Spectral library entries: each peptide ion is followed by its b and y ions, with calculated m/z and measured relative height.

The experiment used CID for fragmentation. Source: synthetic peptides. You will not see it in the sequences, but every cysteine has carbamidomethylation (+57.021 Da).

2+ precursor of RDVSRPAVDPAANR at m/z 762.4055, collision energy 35
{272.1353, 22} b_2;
{289.1619, 7} y_2;
{360.1990, 5} y_3;
{371.2037, 8} b_3;
{391.7170, 5} b_7²⁺;
{431.2361, 5} y_4;
{458.2358, 8} b_4;
{498.7647, 48} b_9²⁺;
{528.2889, 999} y_5;
{547.2911, 1} b_10²⁺;
{582.8096, 3} b_11²⁺;
{614.3369, 22} b_5;
{618.3282, 5} b_12²⁺;
{626.8415, 17} y_12²⁺;
{643.3158, 5} y_6;
{675.3497, 57} b_13²⁺;
{684.3549, 164} y_13²⁺;
{711.3896, 12} b_6;
{742.3842, 7} y_7;
{782.4268, 4} b_7;
{881.4952, 9} b_8;
{910.4741, 24} y_9;
{996.5221, 630} b_9;
{1066.5752, 2} y_10;
{1153.6073, 1} y_11;
{1164.6119, 2} b_11;
{1235.6492, 11} b_12;
{1252.6757, 34} y_12;
{1349.6920, 25} b_13;
{1367.7026, 9} y_13

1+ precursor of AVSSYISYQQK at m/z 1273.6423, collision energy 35
{403.2299, 154} y_3;
{508.2402, 65} b_5;
{566.2933, 366} y_4;
{621.3243, 125} b_6;
{653.3253, 999} y_5;
{708.3563, 61} b_7;
{766.4094, 431} y_6;
{871.4196, 67} b_8;
{929.4727, 252} y_7;
{999.4782, 169} b_9;
{1016.5048, 282} y_8;
{1103.5367, 554} y_9;
{1127.5367, 153} b_10;
{1202.6052, 29} y_10

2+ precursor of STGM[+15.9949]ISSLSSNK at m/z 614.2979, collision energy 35
{189.0870, 28} b_2;
{246.1084, 21} b_3;
{261.1557, 51} y_2;
{318.1716, 27} y_6²⁺;
{348.1878, 150} y_3;
{393.1439, 156} b_4;
{418.2296, 35} y_8²⁺;
{435.2198, 425} y_4;
{491.7473, 66} y_9²⁺;
{506.2279, 302} b_5;
{520.2581, 330} y_10²⁺;
{548.3038, 118} y_5;
{570.7819, 84} y_11²⁺;
{593.2599, 90} b_6;
{635.3359, 317} y_6;
{680.2920, 30} b_7;
{722.3679, 999} y_7;
{793.3760, 135} b_8;
{835.4520, 439} y_8;
{880.4081, 107} b_9;
{967.4401, 26} b_10;
{982.4874, 67} y_9;
{1039.5088, 306} y_10;
{1081.4830, 88} b_11;
{1140.5565, 5} y_11

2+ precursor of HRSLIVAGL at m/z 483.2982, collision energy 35
{189.1234, 96} y_2;
{247.6453, 14} b_4²⁺;
{260.1605, 106} y_3;
{294.1673, 39} b_2;
{304.1874, 57} b_5²⁺;
{353.7216, 371} b_6²⁺;
{359.2289, 101} y_4;
{381.1993, 41} b_3;
{389.2401, 679} b_7²⁺;
{417.7509, 999} b_8²⁺;
{472.3130, 82} y_5;
{494.2834, 39} b_4;
{585.3970, 17} y_6;
{607.3674, 230} b_5;
{672.4291, 30} y_7;
{706.4359, 461} b_6;
{777.4730, 145} b_7;
{828.5302, 15} y_8;
{834.4944, 144} b_8

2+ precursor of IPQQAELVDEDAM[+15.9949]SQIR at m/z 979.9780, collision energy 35
{288.2030, 15} y_2;
{339.2027, 19} b_3;
{416.2616, 31} y_3;
{467.2613, 70} b_4;
{483.2215, 1} y_8²⁺;
{503.2936, 141} y_4;
{538.2984, 103} b_5;
{650.3290, 129} y_5;
{667.3409, 252} b_6;
{711.3325, 3} y_12²⁺;
{721.3661, 304} y_6;
{746.8510, 7} y_13²⁺;
{780.4250, 141} b_7;
{810.8803, 11} y_14²⁺;
{836.3931, 204} y_7;
{874.9096, 68} y_15²⁺;
{879.4935, 295} b_8;
{923.4360, 664} y_16²⁺;
{965.4357, 299} y_8;
{994.5204, 132} b_9;
{1080.4626, 999} y_9;
{1123.5630, 68} b_10;
{1179.5310, 573} y_10;
{1238.5900, 188} b_11;
{1292.6151, 366} y_11;
{1309.6271, 41} b_12;
{1421.6577, 257} y_12;
{1456.6625, 43} b_13;
{1492.6948, 215} y_13;
{1543.6945, 10} b_14;
{1620.7534, 67} y_14;
{1671.7531, 27} b_15;
{1748.8120, 33} y_15;
{1784.8372, 31} b_16;
{1845.8647, 2} y_16